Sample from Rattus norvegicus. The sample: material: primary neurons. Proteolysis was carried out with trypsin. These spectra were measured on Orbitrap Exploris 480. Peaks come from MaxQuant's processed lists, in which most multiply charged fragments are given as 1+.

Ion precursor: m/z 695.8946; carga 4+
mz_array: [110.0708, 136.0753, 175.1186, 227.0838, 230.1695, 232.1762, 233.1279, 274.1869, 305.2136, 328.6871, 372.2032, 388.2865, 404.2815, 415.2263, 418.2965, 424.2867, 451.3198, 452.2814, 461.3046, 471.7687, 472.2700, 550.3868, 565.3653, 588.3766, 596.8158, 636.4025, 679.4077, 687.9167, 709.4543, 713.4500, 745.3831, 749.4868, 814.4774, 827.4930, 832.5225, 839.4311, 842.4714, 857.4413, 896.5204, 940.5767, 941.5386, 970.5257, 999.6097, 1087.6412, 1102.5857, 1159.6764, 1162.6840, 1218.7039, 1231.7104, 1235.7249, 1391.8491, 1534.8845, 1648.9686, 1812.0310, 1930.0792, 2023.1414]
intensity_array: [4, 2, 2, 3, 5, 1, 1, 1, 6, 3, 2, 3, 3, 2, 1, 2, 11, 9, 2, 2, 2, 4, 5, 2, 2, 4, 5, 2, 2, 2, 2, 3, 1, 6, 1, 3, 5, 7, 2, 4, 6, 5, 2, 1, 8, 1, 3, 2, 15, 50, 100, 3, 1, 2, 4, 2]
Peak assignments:
mz,ion
175.1186,y1
274.1869,y2
745.3831,y7
1102.5857,y10
1534.8845,y11
404.2815,b1
328.6871,b3++
372.2032,b4++
857.4413,b5
970.5257,b6
839.4311,b5-H2O
110.0708,Imm-H
136.0753,Imm-Y
305.2136,tag ion
Call: (tmtpro)-VHDSNIYIK(tmtpro)PFLSSAPEVR
Conf.: 0.90
Close rivals: none
Mods: a TMTpro tag on the N-terminus and a TMTpro tag on K9 | Calculated monoisotopic mass: 2779.5518 Da | Error: -0.9 ppm | Bonds covered: 10 of 18 | From protein: Protein phosphatase 1H (Ppm1h, Q5M821) | Location: 398-416 | Species: Rattus norvegicus | Neutral mass: 2779.549 Da | Residues the ladder does not order: H2-D3, Y7-I8, P10-L12, S13-E17